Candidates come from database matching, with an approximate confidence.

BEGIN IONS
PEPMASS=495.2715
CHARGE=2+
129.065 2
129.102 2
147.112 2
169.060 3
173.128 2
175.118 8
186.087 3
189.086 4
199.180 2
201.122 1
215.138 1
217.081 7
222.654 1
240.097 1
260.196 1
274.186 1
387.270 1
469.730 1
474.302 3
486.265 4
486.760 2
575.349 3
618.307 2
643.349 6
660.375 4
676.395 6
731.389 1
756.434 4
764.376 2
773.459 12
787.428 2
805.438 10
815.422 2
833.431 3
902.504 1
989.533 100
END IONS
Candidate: SEISELRR
Reliability: strong
Modifications: none | Calculated mass: 988.5302 Da | Precursor mass error: -1.7 ppm | Matched intensity: 74% | Backbone bonds with an ion: 4 of 7 | Order taken from the database: S4-R7
Matched peaks: y1 175.12, y5 660.38, y6 773.46, y7 902.50, b2 217.08, b7 815.42, y5-NH3 643.35, y6-NH3 756.43, a2 189.09, a7 787.43, p-H2O 2+ 486.27, p-NH3 2+ 486.76, p 989.53

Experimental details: The sample was sourced from Arabidopsis thaliana. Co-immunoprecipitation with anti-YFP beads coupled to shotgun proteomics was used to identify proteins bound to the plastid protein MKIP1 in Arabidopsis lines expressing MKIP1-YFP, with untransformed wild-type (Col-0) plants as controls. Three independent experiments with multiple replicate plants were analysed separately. Conditions of this sample: strain: Col-0; extract: anti-YFP co-immunoprecipitate. Proteins were proteolysed with trypsin. Which instrument? Q Exactive. Multiply charged fragments may be listed at their singly charged m/z, since the data were charge-deconvoluted.